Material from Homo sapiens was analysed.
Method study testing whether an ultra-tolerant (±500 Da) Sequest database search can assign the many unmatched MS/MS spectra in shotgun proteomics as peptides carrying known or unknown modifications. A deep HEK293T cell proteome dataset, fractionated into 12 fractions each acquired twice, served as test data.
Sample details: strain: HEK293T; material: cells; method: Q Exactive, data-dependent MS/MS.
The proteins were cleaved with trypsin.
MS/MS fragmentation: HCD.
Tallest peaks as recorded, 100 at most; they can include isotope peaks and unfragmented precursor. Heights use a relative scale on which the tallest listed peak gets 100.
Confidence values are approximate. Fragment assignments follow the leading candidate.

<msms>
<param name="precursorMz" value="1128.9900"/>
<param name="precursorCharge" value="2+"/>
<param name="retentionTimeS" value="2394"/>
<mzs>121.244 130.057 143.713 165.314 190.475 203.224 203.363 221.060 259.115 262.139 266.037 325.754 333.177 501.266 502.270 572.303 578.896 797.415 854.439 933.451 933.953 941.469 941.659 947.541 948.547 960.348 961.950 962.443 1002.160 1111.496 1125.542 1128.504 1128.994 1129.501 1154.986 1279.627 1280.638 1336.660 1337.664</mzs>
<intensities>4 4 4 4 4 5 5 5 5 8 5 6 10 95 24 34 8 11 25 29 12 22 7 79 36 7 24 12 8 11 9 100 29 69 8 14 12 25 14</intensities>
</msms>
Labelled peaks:
| m/z | ion |
|---|---|
| 262.139 | y_2 +DK |
| 333.177 | y_3 +A |
| 501.266 | y_5 +PA |
| 572.303 | y_6 +A |
| 797.415 | y_9 +PGA |
| 854.439 | y_10 +G |
| 941.469 | y_11 +S |
| 1125.542 | y_13 +PS |
| 1279.627 | y_15 +PG |
| 1336.660 | y_16 +G |
| 961.950 | y_24^2+ |
| 960.348 | b_12-H2O |
| 1128.994 | precursor^2+ |
| 502.270 | y_5 iso1 |
| 962.443 | y_24^2+ iso1 |
| 1129.501 | precursor^2+ iso1 |
| 1280.638 | y_15 iso1 |
| 1337.664 | y_16 iso1 |
ID: SC[+57.0215]SGPGSGSGSGPGPSSGPGAAPAADK
Probability: 0.90
Other candidates: none
Molecular formula: C89H141N29O38S; Calculated mass: 2255.9713 Da; Error: -2.6 ppm; Taxon: Homo sapiens; Measured neutral mass: 2255.965 Da